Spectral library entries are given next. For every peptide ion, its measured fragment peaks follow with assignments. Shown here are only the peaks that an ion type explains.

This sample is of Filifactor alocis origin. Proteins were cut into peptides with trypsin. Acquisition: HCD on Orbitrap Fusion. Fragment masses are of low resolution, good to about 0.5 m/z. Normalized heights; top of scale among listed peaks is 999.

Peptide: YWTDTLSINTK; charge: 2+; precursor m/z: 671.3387
147.0 45 y1
159.1 115 imm W
248.2 74 y2
322.2 509 a2
345.2 35 y3-NH3
350.0 342 b2
351.0 57 b2 iso1
362.1 173 y3
475.2 79 y4
487.8 90 y9-H2O²⁺
562.2 225 y5
563.4 45 y5 iso1
675.3 108 y6
676.4 38 y6 iso1
776.4 176 y7
777.4 54 y7 iso1
891.3 241 y8
892.5 103 y8 iso1
974.4 73 y9-H2O
975.4 103 y9-NH3
992.4 999 y9
993.4 440 y9 iso1
Match probability: 0.99